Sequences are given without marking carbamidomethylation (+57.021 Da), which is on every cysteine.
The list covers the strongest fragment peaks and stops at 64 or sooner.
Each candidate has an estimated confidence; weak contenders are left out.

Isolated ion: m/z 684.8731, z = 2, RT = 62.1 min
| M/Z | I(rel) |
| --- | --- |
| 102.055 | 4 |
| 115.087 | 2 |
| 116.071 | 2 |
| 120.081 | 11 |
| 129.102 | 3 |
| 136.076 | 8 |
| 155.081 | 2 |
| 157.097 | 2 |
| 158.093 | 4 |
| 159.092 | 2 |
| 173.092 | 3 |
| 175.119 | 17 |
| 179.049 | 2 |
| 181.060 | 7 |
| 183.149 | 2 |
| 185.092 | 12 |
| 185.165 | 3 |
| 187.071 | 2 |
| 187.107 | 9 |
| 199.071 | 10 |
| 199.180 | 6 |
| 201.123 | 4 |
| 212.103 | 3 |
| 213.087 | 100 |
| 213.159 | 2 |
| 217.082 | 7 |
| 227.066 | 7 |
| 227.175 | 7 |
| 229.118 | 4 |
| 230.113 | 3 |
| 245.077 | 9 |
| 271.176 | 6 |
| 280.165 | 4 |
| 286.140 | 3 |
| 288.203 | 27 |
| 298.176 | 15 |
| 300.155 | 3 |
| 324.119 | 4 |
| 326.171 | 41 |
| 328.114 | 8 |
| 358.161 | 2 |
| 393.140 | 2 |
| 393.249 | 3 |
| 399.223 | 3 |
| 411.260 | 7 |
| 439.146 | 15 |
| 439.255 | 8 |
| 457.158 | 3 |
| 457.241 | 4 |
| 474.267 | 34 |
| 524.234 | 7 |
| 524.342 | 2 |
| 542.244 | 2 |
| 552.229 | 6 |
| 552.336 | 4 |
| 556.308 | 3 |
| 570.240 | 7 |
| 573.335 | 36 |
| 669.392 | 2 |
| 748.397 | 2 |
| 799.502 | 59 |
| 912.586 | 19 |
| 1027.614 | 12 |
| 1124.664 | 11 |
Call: EDPDIILVGELR
Match confidence: 0.99
Competing matches: none
Modifications: none; Monoisotopic mass: 1367.7296 Da; Intensity explained: 82%; Bond coverage: 8 of 11; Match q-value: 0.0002; Source protein: Twitching motility protein (Synpcc7942_2349, Q31KP0); Species: Synechococcus elongatus; Neutral mass: 1367.732 Da
Fragment assignments: 102.055 is a1 | 129.102 is internal VG-CO | 157.097 is internal VG | 158.093 is y1-NH3 | 175.119 is y1 | 185.092 is internal DP-CO | 185.165 is internal LV-CO | 187.071 is internal GE | 199.180 is internal II-CO | 201.123 is internal DI-CO | 213.087 is internal DP | 213.159 is internal LV | 217.082 is a2 | 227.066 is b2-H2O | 227.175 is internal II | 229.118 is internal DI | 245.077 is b2 | 271.176 is y2-NH3 | 286.140 is internal VGE | 288.203 is y2 | 300.155 is internal GEL | 324.119 is b3-H2O | 326.171 is internal PDI | 328.114 is internal DPD | 399.223 is internal LVGE | 439.146 is b4-H2O | 439.255 is internal PDII | 457.158 is b4 | 457.241 is y4-NH3 | 474.267 is y4 | 542.244 is a5 | 552.229 is b5-H2O | 552.336 is internal PDIIL | 556.308 is y5-NH3 | 570.240 is b5 | 573.335 is y5 | 669.392 is y6-NH3 | 799.502 is y7 | 912.586 is y8 | 1027.614 is y9 | 1124.664 is y10

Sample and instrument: The specimen is from Synechococcus elongatus PCC 7942 = FACHB-805. Sample details: strain: PCC 7942; material: isolated thylakoid membranes; genotype: wild type; medium: BG11; treatment: growth light (40 µmol photons m-2 s-1); time: 14 days. For digestion, trypsin was used. Instrument | Q Exactive.